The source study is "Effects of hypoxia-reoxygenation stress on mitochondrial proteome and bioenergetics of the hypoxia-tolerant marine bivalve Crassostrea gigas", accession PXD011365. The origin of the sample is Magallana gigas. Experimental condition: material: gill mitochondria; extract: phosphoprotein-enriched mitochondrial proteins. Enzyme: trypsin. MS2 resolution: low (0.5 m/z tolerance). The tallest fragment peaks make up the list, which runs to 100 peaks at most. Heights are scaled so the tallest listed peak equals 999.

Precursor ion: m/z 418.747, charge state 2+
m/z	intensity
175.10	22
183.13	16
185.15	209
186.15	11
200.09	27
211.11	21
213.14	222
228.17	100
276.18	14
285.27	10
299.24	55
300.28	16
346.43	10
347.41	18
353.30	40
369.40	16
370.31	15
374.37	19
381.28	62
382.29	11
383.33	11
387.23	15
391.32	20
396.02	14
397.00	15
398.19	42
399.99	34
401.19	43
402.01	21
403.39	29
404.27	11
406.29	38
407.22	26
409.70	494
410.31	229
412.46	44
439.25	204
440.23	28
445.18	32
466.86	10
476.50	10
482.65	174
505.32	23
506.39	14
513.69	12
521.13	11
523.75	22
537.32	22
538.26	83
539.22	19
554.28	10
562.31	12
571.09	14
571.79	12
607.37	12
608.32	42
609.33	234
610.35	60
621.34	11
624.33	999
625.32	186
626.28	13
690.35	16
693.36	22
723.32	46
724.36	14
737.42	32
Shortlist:
1) VISYVQK (near certain)
Mods: none
Formula: C39H65N9O11
Monoisotopic mass: 835.4804 Da
Intensity explained: 50%
Backbone bonds with an ion: 3 of 6
Stretches of unproven order: Y4-K7
Fragment ions: 624.33 y5, 409.70 precursor-H2O^2, 213.14 b2, 185.15 a2, 625.32 y5 isotope, 737.42 y6, 445.18 b4-H2O, 537.32 y4